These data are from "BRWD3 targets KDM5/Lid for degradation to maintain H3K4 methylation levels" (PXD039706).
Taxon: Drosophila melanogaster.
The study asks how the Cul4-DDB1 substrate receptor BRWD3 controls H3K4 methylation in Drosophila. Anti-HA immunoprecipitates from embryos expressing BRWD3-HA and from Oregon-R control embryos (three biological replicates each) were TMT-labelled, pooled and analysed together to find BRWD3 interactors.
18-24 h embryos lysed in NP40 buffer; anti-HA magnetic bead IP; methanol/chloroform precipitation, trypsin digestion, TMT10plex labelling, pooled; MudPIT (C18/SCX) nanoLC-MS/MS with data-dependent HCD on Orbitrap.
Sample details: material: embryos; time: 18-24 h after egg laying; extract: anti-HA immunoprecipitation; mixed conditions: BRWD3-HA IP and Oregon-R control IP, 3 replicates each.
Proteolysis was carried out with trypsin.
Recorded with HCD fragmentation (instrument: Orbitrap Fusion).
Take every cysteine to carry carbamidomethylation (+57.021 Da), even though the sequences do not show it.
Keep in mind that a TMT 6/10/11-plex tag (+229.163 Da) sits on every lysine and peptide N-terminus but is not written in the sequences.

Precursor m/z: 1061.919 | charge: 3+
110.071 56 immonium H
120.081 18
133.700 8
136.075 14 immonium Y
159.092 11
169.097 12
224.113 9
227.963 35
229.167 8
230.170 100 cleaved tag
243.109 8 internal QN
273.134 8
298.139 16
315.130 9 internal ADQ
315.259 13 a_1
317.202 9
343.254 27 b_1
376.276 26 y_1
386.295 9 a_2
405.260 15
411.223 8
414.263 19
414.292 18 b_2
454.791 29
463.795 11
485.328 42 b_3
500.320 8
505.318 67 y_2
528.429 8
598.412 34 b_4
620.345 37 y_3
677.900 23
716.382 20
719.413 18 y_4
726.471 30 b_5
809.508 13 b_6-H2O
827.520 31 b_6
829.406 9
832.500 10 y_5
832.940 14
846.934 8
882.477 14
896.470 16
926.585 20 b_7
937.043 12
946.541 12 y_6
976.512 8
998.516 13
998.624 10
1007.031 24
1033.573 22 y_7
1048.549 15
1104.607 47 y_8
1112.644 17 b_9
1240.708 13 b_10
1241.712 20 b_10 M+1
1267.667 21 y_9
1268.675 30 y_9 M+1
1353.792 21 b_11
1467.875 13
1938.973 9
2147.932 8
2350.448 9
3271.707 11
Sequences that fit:
1. IAALQTVADQLIAQNHYASNLVDEK: firm
Calculated mass: 3182.7341 Da
Intensity explained: 63%
Cleavages seen: 19 of 24
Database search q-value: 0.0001
Protein's organism: Drosophila melanogaster